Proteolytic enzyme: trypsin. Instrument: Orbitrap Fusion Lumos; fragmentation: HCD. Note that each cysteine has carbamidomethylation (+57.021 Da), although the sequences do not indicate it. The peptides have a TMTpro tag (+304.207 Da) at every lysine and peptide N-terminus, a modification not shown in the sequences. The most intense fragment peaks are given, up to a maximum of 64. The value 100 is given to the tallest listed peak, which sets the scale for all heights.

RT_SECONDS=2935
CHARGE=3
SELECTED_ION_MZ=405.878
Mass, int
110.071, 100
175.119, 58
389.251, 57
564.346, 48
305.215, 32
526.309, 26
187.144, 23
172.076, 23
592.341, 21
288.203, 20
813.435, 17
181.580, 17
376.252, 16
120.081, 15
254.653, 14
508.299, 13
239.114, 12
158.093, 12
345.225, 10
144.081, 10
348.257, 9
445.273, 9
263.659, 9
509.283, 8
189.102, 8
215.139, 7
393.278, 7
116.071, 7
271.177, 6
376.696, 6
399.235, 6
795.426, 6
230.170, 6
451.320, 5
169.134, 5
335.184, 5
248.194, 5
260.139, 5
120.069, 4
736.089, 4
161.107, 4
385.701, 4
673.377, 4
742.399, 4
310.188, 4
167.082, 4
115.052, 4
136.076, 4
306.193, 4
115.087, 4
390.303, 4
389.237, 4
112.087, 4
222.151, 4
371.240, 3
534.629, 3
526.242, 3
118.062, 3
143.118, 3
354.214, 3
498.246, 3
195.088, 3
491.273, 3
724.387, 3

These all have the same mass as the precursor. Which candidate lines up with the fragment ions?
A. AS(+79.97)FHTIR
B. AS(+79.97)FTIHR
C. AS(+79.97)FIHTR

Pick A, AS(+79.97)FHTIR. The counts of b and y ions that match are 7 for A, 5 for B and 5 for C.

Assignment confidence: 99%
Fragment assignments: 110.07 (imm. H) | 175.12 (y1) | 389.25 (y3) | 305.22 (intact tag) | 526.31 (y4) | 187.14 (int(TI-CO)) | 592.34 (b3-H3PO4) | 288.20 (y2) | 376.25 (b1) | 120.08 (imm. F) | 254.65 (y4-H2O++) | 508.30 (y4-H2O) | 239.11 (int(HT)) | 158.09 (y1-NH3) | 348.26 (a1) | 445.27 (b2-H3PO4) | 263.66 (y4++) | 509.28 (y4-NH3) | 215.14 (int(TI)) | 271.18 (y2-NH3) | 673.38 (y5) | 742.40 (y6-H3PO4) | 112.09 (imm. R-NH3) | 371.24 (y3-H2O)